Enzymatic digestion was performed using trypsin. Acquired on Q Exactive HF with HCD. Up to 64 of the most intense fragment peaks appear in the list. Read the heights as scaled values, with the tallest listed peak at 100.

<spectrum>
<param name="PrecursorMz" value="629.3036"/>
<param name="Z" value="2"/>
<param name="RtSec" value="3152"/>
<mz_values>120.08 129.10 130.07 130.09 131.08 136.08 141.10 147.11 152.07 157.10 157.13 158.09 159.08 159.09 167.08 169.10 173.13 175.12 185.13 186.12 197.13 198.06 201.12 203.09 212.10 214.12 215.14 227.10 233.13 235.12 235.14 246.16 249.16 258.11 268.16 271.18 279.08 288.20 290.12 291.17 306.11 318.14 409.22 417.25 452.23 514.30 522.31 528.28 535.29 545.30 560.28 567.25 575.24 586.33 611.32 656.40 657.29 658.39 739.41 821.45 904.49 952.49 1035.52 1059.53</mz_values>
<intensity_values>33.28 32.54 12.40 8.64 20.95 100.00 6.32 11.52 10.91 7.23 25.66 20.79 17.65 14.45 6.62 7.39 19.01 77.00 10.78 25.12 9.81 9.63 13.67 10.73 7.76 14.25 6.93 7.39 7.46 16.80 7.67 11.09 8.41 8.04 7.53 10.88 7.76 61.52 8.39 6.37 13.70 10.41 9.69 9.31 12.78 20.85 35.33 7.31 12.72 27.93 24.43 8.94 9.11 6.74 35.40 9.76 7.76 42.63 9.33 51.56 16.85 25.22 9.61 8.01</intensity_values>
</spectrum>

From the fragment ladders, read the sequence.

The precursor appears at m/z 629.3036 with charge 2+; its neutral mass is 1256.593 Da.

y fragments, read from the C-terminus, starting with one water and one proton (19.018):
y1 175.12: +156.10 = R
y2 288.20: +113.08 = L/I
y3 417.25: +129.05 = E
y4 545.30: +128.05 = Q
y5 658.39: +113.09 = L/I
y6 821.45: +163.06 = Y
y7 952.49: +131.04 = M
From the last y ion to the whole peptide (MH+): 305.11 = unidentified residues

Beginning at a proton (1.007), read the b ions from the N-terminus:
b2 159.08: +158.07 = a mass that would fit A + S, or G + T
b3 306.11: +147.03 = M(+15.99)

Partial sequence: [158.07]M[Oxidation]MYLQELR. L is written for L/I.

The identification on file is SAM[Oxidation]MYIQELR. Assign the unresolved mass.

- SA: calculated 158.069, observed 158.07
Calculated mass 1256.589 Da; observed 1256.593 Da.

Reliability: 98%
Peak annotations:
131.08  a2
136.08  Imm-Y
158.09  y1-NH3
159.08  b2
175.12  y1
258.11  QE internal
271.18  y2-NH3
279.08  M[Oxidation]M internal
288.20  y2
306.11  b3
417.25  y3
528.28  y4-NH3
545.30  y4
658.39  y5
821.45  y6
952.49  y7
1035.52  y8-CH4SO